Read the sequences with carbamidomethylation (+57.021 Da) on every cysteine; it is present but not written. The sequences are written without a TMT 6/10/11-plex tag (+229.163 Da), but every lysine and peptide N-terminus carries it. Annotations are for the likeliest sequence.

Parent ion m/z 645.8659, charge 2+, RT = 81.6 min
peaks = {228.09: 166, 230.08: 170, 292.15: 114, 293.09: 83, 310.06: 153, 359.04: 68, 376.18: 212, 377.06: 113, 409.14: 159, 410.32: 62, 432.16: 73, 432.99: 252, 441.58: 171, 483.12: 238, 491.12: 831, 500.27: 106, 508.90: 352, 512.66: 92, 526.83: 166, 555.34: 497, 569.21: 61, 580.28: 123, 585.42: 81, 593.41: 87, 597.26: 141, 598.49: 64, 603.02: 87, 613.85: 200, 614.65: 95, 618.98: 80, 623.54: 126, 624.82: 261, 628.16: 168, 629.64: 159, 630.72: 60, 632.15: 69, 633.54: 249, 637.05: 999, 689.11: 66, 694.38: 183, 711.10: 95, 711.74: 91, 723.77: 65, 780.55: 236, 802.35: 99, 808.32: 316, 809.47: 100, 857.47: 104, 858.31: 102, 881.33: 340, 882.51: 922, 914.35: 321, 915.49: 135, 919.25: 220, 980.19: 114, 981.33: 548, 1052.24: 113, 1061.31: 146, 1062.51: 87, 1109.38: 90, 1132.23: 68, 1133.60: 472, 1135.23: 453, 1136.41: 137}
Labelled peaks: 359.04 [y1-NH3]; 376.18 [y1]; 432.99 [y2]; 569.21 [a3]; 580.28 [y3]; 597.26 [b3]; 637.05 [precursor-H2O++]; 694.38 [y4]; 711.10 [b4]; 857.47 [y5]; 914.35 [y6]
What it could be:
1. FGYNFGK, probability 0.99
Molecular formula: C57[13C]8H93N11[15N]2O14
Mass error: -0.1 ppm
Bond coverage: 6 of 6
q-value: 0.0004
Termini: one end was not made by the enzyme
Order not shown by the fragments: none

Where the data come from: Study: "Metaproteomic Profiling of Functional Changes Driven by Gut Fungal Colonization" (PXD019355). Sample origin: Mus musculus. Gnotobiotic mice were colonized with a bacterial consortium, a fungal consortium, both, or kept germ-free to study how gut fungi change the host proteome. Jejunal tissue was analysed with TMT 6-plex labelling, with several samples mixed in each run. Experimental condition: material: jejunal tissue. The protein sample was treated with trypsin for digestion. MS instrument: Orbitrap Fusion Lumos | fragmentation: CID. Low-resolution MS/MS; allow 0.5 m/z on fragment masses.